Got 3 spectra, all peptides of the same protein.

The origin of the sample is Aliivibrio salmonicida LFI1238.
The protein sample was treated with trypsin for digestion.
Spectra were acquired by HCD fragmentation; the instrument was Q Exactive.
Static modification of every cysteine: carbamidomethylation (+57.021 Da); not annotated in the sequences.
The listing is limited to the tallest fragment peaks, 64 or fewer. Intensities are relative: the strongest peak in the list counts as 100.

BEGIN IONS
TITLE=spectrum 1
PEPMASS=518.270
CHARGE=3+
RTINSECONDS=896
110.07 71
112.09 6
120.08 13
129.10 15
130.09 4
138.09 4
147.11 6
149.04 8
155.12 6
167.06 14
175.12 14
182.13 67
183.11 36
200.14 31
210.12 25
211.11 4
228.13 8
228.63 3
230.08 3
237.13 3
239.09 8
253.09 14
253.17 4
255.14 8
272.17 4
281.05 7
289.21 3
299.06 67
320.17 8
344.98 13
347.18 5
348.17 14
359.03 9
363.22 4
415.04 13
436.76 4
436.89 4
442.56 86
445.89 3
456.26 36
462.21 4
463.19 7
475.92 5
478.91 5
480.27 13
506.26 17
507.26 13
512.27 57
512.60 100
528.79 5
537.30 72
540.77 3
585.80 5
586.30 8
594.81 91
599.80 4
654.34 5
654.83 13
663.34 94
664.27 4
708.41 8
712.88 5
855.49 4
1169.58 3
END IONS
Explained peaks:
512.60 → p-17(3+)
663.34 → y11(2+)
594.81 → y10(2+)
442.56 → y11(3+)
537.30 → y9(2+)
110.07 → H immonium
512.27 → p-18(3+)
456.26 → y4
200.14 → a2
210.12 → b2-18
348.17 → b3-17
175.12 → y1
253.09 → int(HD)
120.08 → F immonium
654.83 → y11-17(2+)
480.27 → y8(2+)
255.14 → y2-17
708.41 → y6-17
586.30 → y10-17(2+)
228.13 → b2
463.19 → b4-17
112.09 → R-17 immonium
654.34 → y11-18(2+)
712.88 → y12(2+)
347.18 → b3-18
585.80 → y10-18(2+)
528.79 → y9-17(2+)
462.21 → b4-18
855.49 → y7-17
436.76 → y7(2+)
272.17 → y2
664.27 → b6-17
211.11 → b2-17
363.22 → y6(2+)
230.08 → int(DN)
228.63 → y4(2+)
540.77 → b9-17(2+)
237.13 → int(VH)
Possible identities:
#1 QVHDNSFLRPSPR (0.99)

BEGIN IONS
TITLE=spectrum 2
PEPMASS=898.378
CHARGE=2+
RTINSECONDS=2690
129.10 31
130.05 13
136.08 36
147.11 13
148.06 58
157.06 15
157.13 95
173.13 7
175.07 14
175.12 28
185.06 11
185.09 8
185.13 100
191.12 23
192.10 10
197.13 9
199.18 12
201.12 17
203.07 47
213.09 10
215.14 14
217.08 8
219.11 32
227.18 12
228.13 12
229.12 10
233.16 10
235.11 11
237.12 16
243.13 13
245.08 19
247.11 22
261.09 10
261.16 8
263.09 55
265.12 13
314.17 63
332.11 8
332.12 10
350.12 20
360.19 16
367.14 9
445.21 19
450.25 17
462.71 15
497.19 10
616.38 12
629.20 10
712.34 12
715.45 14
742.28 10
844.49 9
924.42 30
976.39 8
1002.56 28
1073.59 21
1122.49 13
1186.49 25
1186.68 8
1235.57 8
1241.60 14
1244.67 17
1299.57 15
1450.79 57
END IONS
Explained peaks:
185.13 → b2
157.13 → a2
314.17 → b3
148.06 → y1
263.09 → y2
1186.49 → b11
350.12 → y3
245.08 → y2-18
445.21 → b4
1299.57 → b12
1122.49 → b11-64
130.05 → y1-18
497.19 → y4
367.14 → int(HGGD)
332.11 → y3-18
1235.57 → b12-64
Possible identities:
#1 ALEMIDM[+15.9949]HGGDLFSDE (0.98)

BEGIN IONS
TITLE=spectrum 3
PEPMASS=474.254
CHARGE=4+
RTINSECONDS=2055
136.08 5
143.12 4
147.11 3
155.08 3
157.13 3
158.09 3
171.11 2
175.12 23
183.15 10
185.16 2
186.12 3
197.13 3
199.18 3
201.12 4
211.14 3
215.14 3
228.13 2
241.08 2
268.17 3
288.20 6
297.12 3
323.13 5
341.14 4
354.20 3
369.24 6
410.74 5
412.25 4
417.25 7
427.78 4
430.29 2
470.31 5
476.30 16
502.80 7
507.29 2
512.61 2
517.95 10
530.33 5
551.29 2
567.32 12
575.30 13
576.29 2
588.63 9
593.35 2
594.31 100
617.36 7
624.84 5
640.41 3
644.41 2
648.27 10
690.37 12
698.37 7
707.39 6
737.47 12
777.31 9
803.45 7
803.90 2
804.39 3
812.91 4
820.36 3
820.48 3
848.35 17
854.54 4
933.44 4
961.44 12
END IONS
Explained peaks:
594.31 → b11(2+)
175.12 → y1
575.30 → y14(3+)
567.32 → y9(2+)
961.44 → b9
690.37 → y5-17
517.95 → y12(3+)
502.80 → y8(2+)
698.37 → y11(2+)
803.45 → y6-17
707.39 → y5
410.74 → y6(2+)
136.08 → Y immonium
624.84 → y10(2+)
412.25 → int(AIIN)
933.44 → a9
143.12 → a2
354.20 → y5(2+)
820.48 → y6
158.09 → y1-17
171.11 → b2
593.35 → y4
228.13 → b3
430.29 → y3
Possible identities:
#1 IGGDRFDEAIINYVRR (0.99)

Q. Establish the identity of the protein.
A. Cell shape-determining protein MreB (mreB, B6EM87).

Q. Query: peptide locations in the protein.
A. QVHDNSFLRPSPR (97-109), IGGDRFDEAIINYVRR (189-204), ALEMIDMHGGDLFSDE (332-347).

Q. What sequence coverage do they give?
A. Of 347 residues, they cover 45 (13%).